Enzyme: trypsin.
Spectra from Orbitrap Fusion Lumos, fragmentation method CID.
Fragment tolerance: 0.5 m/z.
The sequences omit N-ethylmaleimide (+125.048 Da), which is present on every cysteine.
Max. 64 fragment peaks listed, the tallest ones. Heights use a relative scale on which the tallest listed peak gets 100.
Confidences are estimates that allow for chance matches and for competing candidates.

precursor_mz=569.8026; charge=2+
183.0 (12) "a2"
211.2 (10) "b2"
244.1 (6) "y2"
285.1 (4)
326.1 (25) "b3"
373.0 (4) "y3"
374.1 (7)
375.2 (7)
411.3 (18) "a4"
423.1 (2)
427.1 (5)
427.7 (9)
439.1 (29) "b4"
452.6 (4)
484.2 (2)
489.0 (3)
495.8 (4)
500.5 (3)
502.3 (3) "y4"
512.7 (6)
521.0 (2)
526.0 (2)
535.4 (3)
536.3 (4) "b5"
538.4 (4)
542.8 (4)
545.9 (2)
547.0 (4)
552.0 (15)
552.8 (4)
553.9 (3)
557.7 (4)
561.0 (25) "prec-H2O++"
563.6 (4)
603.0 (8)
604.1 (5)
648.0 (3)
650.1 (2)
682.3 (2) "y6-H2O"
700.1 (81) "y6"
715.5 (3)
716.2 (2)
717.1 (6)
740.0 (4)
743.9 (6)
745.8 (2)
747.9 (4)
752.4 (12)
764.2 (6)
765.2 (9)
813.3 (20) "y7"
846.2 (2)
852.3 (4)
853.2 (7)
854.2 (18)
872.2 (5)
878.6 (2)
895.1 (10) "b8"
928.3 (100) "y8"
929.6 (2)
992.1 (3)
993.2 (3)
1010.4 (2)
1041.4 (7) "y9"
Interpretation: PIDLPTEEPK [secure]
Matched intensity: 61%
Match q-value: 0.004
Precursor neutral mass: 1137.591 Da
Order not shown by the fragments: P9-K10